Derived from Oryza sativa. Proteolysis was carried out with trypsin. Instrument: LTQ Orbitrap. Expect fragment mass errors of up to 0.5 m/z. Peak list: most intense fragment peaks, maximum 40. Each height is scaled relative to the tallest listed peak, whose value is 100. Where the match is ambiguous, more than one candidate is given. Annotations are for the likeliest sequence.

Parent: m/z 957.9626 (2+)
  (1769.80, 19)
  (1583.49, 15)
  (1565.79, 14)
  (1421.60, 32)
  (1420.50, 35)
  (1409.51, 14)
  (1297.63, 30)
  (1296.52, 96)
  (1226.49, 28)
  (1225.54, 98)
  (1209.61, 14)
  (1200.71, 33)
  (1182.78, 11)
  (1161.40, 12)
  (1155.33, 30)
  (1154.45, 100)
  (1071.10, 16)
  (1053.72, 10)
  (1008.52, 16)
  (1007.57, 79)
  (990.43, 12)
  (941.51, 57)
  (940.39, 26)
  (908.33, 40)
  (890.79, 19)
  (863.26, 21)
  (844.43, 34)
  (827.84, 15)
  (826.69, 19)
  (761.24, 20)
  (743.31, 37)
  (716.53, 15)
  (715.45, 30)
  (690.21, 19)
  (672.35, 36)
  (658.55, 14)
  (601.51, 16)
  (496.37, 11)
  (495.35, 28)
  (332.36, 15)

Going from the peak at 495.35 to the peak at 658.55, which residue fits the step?
Gap of 163.20 observed, consistent with residue mass 163.06 for tyrosine (Y).

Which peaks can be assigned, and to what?
y_3 332.36; y_4 495.35; y_5 658.55; y_6 715.45; y_7 844.43; y_8 1007.57; y_9 1154.45; y_10 1225.54; y_11 1296.52; y_12 1409.51; b_7 690.21; b_8 761.24; b_9 908.33; b_11 1200.71; b_13 1420.50; b_14 1583.49; y_8-17 990.43; b_6-18 601.51; b_7-18 672.35; b_8-18 743.31; b_14-18 1565.79; y_4 iso1 496.37; y_6 iso1 716.53; y_8 iso1 1008.52; y_9 iso1 1155.33; y_10 iso1 1226.49; y_11 iso1 1297.63; b_13 iso1 1421.60

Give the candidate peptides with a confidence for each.
LFTSGLAAFYEGYYANK [99%]